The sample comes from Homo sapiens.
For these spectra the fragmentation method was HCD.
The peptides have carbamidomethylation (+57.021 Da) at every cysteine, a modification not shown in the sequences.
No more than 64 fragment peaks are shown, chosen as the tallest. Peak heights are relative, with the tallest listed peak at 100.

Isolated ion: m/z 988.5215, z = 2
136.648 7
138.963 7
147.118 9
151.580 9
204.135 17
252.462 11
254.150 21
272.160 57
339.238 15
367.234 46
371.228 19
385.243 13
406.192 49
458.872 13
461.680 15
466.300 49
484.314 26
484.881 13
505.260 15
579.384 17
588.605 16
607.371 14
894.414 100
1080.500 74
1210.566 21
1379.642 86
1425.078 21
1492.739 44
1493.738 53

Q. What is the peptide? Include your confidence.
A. LGTLVLGLEWPYEVSN[Deamidated]GK
Assignment confidence: very strong, 99%

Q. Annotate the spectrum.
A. 204.135 [y2] | 254.150 [b3-H2O] | 272.160 [b3] | 367.234 [b4-H2O] | 371.228 [int GTLV] | 385.243 [b4] | 406.192 [y4] | 466.300 [b5-H2O] | 484.314 [b5] | 505.260 [y5] | 579.384 [b6-H2O] | 894.414 [y8] | 1080.500 [y9] | 1379.642 [y12] | 1492.739 [y13] | 1493.738 [y13 iso1]

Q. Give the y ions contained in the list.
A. y2, y4, y5, y8, y9, y12 and y13.

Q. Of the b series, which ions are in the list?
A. b3, b4 and b5.